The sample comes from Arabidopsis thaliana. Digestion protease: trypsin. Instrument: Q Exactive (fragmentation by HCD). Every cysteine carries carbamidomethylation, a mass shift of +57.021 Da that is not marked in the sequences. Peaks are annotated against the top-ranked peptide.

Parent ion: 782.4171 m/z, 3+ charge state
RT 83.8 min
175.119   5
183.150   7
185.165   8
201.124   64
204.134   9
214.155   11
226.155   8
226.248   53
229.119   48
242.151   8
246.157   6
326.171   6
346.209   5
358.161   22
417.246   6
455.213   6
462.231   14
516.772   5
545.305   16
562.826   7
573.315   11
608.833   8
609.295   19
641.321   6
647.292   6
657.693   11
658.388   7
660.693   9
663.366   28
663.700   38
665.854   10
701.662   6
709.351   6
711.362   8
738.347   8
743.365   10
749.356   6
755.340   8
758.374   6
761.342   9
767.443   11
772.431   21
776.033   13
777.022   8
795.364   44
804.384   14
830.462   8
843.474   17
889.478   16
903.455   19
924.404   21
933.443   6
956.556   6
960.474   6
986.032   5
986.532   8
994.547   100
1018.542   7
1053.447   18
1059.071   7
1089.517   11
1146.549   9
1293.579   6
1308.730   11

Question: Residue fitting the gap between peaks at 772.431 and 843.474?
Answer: That is a gap of 71.043, so it matches alanine (A) (residue mass 71.037).

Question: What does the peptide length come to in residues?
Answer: 22 residues in total.

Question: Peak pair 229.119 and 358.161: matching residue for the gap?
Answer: Between the peaks lies a gap of 129.042, matching glutamate (E), for which the residue mass is 129.043.

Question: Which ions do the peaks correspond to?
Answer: 201.124 [a2]; 214.155 [int. IQ-CO]; 226.155 [int. PK]; 229.119 [b2]; 242.151 [int. IQ]; 326.171 [int. PLD]; 346.209 [y3]; 358.161 [b3]; 417.246 [y4]; 455.213 [b4]; 545.305 [y5]; 562.826 [y11^2+]; 658.388 [y6]; 663.366 [y19^3+]; 663.700 [y19^3+ isotope]; 767.443 [y15^2+]; 772.431 [y7]; 843.474 [y8]; 889.478 [y17^2+]; 956.556 [y9]; 986.032 [y19-NH3^2+]; 986.532 [y19-NH3^2+ isotope]; 994.547 [y19^2+]; 1059.071 [y20^2+]; 1308.730 [y13]

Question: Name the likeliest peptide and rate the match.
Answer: DLEPLDEPKPSPALANIQAAQK
Conf.: 0.99
Alternatives: none in contention